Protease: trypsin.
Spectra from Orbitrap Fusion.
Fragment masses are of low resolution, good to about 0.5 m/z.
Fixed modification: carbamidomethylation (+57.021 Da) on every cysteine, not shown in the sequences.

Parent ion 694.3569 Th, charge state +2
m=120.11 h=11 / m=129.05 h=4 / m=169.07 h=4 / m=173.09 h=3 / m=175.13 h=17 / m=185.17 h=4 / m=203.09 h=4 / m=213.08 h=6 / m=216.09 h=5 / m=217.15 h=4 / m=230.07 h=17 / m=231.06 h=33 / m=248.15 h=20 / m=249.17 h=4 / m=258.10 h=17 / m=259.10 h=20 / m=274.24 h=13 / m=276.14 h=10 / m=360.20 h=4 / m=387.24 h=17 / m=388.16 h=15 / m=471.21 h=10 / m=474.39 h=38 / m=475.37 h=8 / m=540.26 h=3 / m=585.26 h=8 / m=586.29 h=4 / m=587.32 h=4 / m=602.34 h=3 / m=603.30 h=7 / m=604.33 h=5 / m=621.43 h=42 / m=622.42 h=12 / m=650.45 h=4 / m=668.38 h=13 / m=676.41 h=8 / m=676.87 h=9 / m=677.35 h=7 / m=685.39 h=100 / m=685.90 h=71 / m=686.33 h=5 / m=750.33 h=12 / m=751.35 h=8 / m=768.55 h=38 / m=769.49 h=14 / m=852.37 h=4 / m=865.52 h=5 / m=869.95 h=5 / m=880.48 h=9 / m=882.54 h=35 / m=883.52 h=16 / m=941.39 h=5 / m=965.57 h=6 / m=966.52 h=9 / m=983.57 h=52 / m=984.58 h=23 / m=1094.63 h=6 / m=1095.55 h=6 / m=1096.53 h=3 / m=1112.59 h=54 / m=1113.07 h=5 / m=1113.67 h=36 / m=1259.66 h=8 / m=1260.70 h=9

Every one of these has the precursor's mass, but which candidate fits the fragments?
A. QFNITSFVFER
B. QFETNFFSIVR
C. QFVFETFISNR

Answer: B
Tally of matched b and y ions: 5 for A, 11 for B and 4 for C.

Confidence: confident, 99%
Fragment matches:
- 120.11: F immonium
- 175.13: y1
- 248.15: a2
- 258.10: b2-18
- 259.10: b2-17
- 274.24: y2
- 276.14: b2
- 387.24: b3-18 or y3
- 474.39: y4
- 475.37: y4 iso1
- 602.34: b5-18
- 603.30: b5-17
- 621.43: y5
- 622.42: y5 iso1
- 685.39: precursor-18(2+)
- 750.33: b6-17
- 768.55: y6
- 769.49: y6 iso1
- 865.52: y7-17
- 882.54: y7
- 883.52: y7 iso1
- 965.57: y8-18
- 966.52: y8-17
- 983.57: y8
- 984.58: y8 iso1
- 1094.63: y9-18
- 1095.55: y9-17
- 1112.59: y9
- 1259.66: y10